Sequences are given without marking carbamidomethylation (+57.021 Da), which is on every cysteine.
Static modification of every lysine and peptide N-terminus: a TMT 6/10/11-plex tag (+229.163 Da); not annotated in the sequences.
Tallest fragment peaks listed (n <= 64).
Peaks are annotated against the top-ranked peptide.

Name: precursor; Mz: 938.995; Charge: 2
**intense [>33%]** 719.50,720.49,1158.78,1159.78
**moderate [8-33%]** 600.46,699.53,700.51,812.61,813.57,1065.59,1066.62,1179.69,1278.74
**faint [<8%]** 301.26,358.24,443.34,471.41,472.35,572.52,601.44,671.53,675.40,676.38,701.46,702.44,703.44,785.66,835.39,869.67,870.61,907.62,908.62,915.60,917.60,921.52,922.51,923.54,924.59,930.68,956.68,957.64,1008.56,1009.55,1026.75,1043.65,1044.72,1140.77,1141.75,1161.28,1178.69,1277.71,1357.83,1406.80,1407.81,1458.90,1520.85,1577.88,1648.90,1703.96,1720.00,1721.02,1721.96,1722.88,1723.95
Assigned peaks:
mz,ion
719.50,y7+
921.52,y9+ +SD
1008.56,y10+ +S
1065.59,y11+ +G
1178.69,y12+ +L
1277.71,y13+ +V
301.26,b1+ +A
358.24,b2+ +G
471.41,b3+ +L
600.46,b4+ +E
699.53,b5+ +V
812.61,b6+ +L
869.67,b7+ +G
956.68,b8+ +S
1043.65,b9+ +S
1158.78,b10+ +D
1140.77,b10-H2O+
443.34,a3+
572.52,a4+
472.35,b3+ iso1
922.51,y9+ iso1
Sequences that fit:
1. AGLEVLGSSDPTTSASR [99%]
Theoretical neutral mass: 1875.9741 Da | Protein: Isoform 3 of Disks large-associated protein 5 (DLGAP5, Q15398-3) | Protein positions: 815-831 | Residues whose order the peaks leave open: P11-R17

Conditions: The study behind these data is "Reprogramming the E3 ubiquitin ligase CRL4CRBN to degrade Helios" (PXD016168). The sample under study is from Homo sapiens. Sample conditions: run type: fraction series; strain: Jurkat; material: cells; health: T-cell acute lymphoblastic leukemia cell line; time: 4 hours; tmt channels: vehicle (DMSO) x3, ALV1 1 µM, ALV2 1 µM; fraction: 18. Peptides were generated by digestion with trypsin. Instrument and fragmentation method: Orbitrap Fusion Lumos, CID. MS2 resolution: low (0.5 m/z tolerance).